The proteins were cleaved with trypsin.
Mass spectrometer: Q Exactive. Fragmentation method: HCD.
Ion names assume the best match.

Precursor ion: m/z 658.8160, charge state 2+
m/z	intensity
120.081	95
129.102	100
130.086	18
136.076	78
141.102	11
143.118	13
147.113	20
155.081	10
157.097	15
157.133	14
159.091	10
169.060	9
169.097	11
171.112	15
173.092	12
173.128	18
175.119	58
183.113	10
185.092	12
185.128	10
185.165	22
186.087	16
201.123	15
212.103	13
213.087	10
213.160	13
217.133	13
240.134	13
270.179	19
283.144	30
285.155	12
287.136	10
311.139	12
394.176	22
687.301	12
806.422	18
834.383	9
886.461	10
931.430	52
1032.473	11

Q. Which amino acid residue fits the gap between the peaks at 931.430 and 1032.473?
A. The difference is 101.043, which corresponds to threonine (T), residue mass 101.048.

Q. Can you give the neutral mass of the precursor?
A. 1315.617 Da, which is the difference m/z − 1.00728 multiplied by 2.

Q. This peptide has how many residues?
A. Residues: 11.

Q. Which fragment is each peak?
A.
- y1 +R, 175.119
- y5, 687.301
- y6 +F, 834.383
- y7 +P, 931.430
- y8 +T, 1032.473
- b2 +VG, 157.097
- b3 +Q, 285.155
- a2, 129.102
- internal GQ, 186.087
- internal FY-CO, 283.144
- internal GQT, 287.136
- internal FY, 311.139
- imm F, 120.081
- imm Y, 136.076

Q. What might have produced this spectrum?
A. VGQTPFYAYDR (0.99)

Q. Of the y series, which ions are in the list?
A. y1, y5, y6, y7 and y8.

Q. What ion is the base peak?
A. The peak at m/z 129.102 is a2: the first 2 residues (VG), charge 1+, minus CO.

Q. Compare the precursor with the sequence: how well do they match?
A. m/z calculated: 658.8171. Resulting error: -1.7 ppm.